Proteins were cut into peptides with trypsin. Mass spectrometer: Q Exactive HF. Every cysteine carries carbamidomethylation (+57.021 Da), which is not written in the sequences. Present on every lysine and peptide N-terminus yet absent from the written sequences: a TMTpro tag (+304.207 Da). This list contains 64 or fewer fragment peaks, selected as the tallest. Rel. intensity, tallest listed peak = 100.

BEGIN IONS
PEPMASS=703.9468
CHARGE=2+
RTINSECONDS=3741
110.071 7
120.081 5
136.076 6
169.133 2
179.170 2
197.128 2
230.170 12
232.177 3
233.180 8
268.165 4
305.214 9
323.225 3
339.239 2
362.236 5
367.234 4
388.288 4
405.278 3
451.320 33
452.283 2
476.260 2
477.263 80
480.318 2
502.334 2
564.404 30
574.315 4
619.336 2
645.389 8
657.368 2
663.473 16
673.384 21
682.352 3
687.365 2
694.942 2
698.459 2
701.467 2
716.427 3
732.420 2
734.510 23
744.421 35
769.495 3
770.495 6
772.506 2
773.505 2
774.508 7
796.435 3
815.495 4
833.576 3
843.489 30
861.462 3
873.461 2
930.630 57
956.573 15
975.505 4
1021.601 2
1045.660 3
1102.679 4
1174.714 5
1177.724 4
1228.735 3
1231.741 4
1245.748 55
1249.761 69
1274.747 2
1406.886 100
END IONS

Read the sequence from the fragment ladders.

The 2+ precursor ion, m/z 703.9468, has neutral mass 1405.879 Da.

y series, reading in from the C-terminus, initial value water plus a proton (19.018):
y1 451.320: +432.302 = K(+304.21)
y2 564.404: +113.084 = L/I
y3 663.473: +99.069 = V
y4 734.510: +71.037 = A
y5 833.576: +99.066 = V
y6 930.630: +97.054 = P
y7 1045.660: +115.030 = D
Difference between MH+ and the last y ion: 361.23 = G with the terminal +304.21

With a proton (1.007) as the starting point, the b ladder from the N-terminus reads:
b1 362.236: +361.229 = G with the terminal +304.21
b2 477.263: +115.027 = D
b3 574.315: +97.052 = P
b4 673.384: +99.069 = V
b5 744.421: +71.037 = A
b6 843.489: +99.068 = V
b7 956.573: +113.084 = L/I
From the end of the b ladder to the whole peptide (MH+, less water): 432.30 = K(+304.21)

Record: peptide GDPVAVLK, matched; mass 1405.879 Da, calculated. These steps cannot tell L from I.

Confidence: 99%
Assignments: 451.320 y(1), 564.404 y(2), 663.473 y(3), 734.510 y(4), 833.576 y(5), 930.630 y(6), 1045.660 y(7), 362.236 b(1), 477.263 b(2), 574.315 b(3), 673.384 b(4), 744.421 b(5), 843.489 b(6), 956.573 b(7), 645.389 a(4), 716.427 a(5), 815.495 a(6), 694.942 precursor-18^2, 1406.886 precursor, 169.133 int(PV-28), 197.128 int(PV), 268.165 int(PVA), 367.234 int(PVAV), 480.318 int(PVAVL), 305.214 intact tag